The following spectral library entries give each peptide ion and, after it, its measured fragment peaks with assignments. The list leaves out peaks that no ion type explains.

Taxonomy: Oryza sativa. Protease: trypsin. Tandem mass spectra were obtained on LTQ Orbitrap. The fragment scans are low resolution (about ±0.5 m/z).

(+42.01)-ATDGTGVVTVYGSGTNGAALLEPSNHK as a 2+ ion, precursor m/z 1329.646
564.23 ... 124 (y5-H2O+); 582.29 ... 528 (y5+); 644.23 ... 387 (b7+); 693.26 ... 233 (y6-H2O+); 711.35 ... 144 (y6+);
824.47 ... 155 (y7+); 937.49 ... 189 (y8+); 958.66 ... 140 (y19++); 1007.87 ... 98 (y20++); 1008.50 ... 251 (y9+);
1136.38 ... 115 (y11+ or y23++); 1165.24 ... 999 (y24++); 1273.01 ... 115 (y26++); 1408.65 ... 149 (y14+ or b15+); 1495.62 ... 176 (y15+);
1535.72 ... 126 (y16-NH3+); 1552.60 ... 732 (y16+); 1553.73 ... 168 (y16+ iso1); 1697.75 ... 126 (y17-H2O+); 1698.70 ... 155 (y17-NH3+);
1715.77 ... 960 (y17+); 1716.74 ... 438 (y17+ iso1); 1915.79 ... 354 (y19+); 1916.80 ... 326 (y19+ iso1)
Est. probability: 99%